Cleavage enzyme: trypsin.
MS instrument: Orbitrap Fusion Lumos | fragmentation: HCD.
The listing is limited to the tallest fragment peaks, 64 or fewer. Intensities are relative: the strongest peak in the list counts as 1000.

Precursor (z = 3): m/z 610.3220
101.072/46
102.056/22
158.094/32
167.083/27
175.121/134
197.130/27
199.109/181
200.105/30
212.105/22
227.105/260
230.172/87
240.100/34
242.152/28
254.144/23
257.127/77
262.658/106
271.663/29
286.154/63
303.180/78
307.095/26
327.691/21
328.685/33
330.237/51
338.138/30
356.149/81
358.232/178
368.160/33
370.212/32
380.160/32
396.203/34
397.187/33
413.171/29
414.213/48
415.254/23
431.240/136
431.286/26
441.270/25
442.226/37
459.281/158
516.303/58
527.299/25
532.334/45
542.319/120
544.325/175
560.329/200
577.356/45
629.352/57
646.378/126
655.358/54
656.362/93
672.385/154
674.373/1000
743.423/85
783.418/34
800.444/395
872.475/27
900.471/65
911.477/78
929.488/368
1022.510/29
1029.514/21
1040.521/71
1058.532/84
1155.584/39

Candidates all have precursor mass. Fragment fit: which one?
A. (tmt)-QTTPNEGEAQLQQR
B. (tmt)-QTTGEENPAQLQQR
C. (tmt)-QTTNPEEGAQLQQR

Final answer: C, (tmt)-QTTNPEEGAQLQQR.

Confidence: 99%
Annotated peaks:
  101.072 Q immonium
  102.056 E immonium
  158.094 y1-NH3
  175.121 y1
  199.109 int. PE-CO
  200.105 int. AQ
  212.105 int. NP
  227.105 int. PE
  230.172 cleaved tag
  242.152 int. QL
  257.127 int. QQ
  286.154 y2-NH3
  303.180 y2
  330.237 a1
  338.138 int. PEE-H2O
  356.149 int. PEE
  358.232 b1
  370.212 int. QLQ
  413.171 int. PEEG
  414.213 y3-NH3
  431.240 y3
  431.286 a2
  441.270 b2-H2O
  459.281 b2
  527.299 y4-NH3
  532.334 a3
  542.319 b3-H2O
  544.325 y4
  560.329 b3
  646.378 a4
  655.358 y5-NH3
  656.362 b4-H2O
  672.385 y5
  674.373 b4
  743.423 y6
  783.418 y7-NH3
  800.444 y7
  872.475 a6
  900.471 b6
  911.477 y8-H2O
  929.488 y8
  1029.514 b7
  1040.521 y9-H2O
  1058.532 y9
  1155.584 y10